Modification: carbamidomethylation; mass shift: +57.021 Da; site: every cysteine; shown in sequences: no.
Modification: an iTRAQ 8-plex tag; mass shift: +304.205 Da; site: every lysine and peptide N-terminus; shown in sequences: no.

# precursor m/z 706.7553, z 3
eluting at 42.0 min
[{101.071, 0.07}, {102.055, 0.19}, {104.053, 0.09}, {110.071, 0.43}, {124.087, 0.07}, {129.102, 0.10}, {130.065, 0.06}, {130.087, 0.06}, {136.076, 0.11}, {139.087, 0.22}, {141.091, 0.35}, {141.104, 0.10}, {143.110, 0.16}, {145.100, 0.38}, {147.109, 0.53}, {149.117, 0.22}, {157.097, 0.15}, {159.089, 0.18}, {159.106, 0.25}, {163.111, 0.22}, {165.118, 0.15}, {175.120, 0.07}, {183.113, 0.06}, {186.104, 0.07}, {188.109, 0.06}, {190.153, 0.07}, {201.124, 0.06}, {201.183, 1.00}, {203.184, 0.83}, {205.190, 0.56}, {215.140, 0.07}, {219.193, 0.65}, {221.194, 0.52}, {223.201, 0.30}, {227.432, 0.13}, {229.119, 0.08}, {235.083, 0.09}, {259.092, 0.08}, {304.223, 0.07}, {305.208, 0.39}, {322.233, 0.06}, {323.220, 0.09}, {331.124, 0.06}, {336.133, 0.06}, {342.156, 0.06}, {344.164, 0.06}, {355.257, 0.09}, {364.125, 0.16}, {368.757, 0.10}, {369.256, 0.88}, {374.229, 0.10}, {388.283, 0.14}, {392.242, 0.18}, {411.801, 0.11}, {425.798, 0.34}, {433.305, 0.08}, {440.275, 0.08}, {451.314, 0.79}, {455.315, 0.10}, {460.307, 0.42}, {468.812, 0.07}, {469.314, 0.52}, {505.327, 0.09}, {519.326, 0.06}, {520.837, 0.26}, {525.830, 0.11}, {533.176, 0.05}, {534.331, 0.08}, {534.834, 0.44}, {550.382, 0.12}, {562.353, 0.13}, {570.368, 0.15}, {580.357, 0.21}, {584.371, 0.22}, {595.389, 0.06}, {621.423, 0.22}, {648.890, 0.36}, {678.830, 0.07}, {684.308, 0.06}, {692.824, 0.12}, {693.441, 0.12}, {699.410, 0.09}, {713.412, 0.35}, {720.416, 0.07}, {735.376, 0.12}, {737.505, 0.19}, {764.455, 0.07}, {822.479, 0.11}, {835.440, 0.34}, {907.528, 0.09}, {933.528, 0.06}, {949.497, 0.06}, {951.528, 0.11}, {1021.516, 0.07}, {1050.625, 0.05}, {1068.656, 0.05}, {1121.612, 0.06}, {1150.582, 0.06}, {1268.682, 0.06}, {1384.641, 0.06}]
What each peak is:
y1	451.314
y2	580.357
y3	693.441
y4	822.479
y5	951.528
b1	737.505
b1^2+	369.256
b2^2+	425.798
b3^2+	469.314
b4	1068.656
b4^2+	534.834
b5^2+	584.371
b6^2+	648.890
b7^2+	713.412
y1-H2O	433.305
y2-H2O	562.353
b3-H2O^2+	460.307
b4-H2O^2+	525.830
imm E	102.055
imm M	104.053
tag ion	305.208
Peptide matches: {"KISMVEELEK": "very high, 99%"}
Modified residues: only the fixed ones | Elemental formula: C73[13C]21H164N21[15N]3O27S | Error: -4.4 ppm | Share of listed intensity explained: 32% | Residues whose order the peaks leave open: none

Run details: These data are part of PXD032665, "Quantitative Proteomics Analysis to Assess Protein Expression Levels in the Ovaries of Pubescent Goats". Sample source (organism): Capra hircus. Sample conditions: strain: Anhui white goat; material: ovary; itraq mix: prepubertal and pubertal ovaries. Proteolysis: trypsin. MS/MS acquired on Q Exactive HF.